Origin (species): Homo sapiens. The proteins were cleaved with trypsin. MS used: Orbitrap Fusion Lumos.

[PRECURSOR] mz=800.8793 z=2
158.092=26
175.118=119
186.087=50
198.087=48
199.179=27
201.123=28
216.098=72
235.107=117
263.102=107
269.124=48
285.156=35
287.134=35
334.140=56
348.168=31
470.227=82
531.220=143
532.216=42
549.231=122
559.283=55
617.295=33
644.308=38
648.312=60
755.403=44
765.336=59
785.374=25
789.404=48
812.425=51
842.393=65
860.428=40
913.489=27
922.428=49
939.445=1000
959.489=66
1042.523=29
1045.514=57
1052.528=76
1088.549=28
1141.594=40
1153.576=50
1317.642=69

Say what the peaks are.
y1 +R 175.118
y6 648.312
y7 +H 785.374
y8 +G 842.393
y9 +P 939.445
y9^2+ 470.227
y10 +I 1052.528
y11 +T 1153.576
b2 +DF 263.102
b3 +A 334.140
b5 +NT 549.231
y1-NH3 158.092
y9-NH3 922.428
b5-H2O 531.220
b6-H2O 644.308
a2 235.107
int(AN) 186.087
int(NT-H2O) 198.087
int(NT) 216.098
int(ANT-H2O) 269.124
int(ANT) 287.134

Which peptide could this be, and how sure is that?
DFANTIPGHGGIMDR, high

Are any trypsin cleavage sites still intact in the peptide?
No, none.